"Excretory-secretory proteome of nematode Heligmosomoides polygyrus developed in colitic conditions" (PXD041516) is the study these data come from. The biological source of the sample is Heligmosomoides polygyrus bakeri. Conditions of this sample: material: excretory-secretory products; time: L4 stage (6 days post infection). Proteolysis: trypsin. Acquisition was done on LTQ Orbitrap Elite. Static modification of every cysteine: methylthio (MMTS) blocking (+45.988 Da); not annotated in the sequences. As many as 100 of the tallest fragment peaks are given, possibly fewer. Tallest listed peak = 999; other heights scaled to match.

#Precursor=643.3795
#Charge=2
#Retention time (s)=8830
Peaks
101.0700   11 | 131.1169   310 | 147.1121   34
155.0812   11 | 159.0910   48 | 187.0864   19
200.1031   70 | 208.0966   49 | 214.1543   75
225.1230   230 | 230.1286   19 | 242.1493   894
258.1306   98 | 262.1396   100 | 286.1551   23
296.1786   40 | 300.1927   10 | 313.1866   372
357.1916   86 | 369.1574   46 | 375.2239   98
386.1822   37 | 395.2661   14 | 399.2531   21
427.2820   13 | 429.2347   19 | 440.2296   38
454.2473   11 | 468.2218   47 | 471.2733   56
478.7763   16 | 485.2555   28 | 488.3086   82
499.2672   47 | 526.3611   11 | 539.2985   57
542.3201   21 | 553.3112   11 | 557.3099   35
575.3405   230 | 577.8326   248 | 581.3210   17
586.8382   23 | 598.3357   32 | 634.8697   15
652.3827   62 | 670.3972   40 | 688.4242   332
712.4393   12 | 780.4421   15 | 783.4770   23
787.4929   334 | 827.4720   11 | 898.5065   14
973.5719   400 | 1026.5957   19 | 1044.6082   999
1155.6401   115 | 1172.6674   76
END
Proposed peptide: IQAWVLSLLDK, probability 0.99
Modified residues: none
Elemental formula: C61H100N14O16
Error: +0.2 ppm
Share of listed intensity explained: 83%
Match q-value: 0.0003
From protein: Large ribosomal subunit protein uL10 (HPBE_LOCUS182, A0A183F257)
Organism: Heligmosomoides polygyrus
Peaks accounted for:
  101.0700 imm. Q
  147.1121 y1
  159.0910 imm. W
  200.1031 internal-QA
  214.1543 a2
  225.1230 b2-NH3
  242.1493 b2
  262.1396 y2
  286.1551 internal-WV
  300.1927 internal-VLS
  313.1866 b3
  357.1916 internal-AWV
  375.2239 y3
  386.1822 internal-QAW
  429.2347 internal-SLLD
  471.2733 a4
  478.7763 y8-NH3^2+
  488.3086 y4
  499.2672 b4
  575.3405 y5
  577.8326 y10-H2O^2+
  586.8382 y10^2+
  598.3357 b5
  634.8697 precursor-NH3^2+
  688.4242 y6
  780.4421 b7-H2O
  787.4929 y7
  973.5719 y8
  1026.5957 y9-H2O
  1044.6082 y9
  1155.6401 y10-NH3
  1172.6674 y10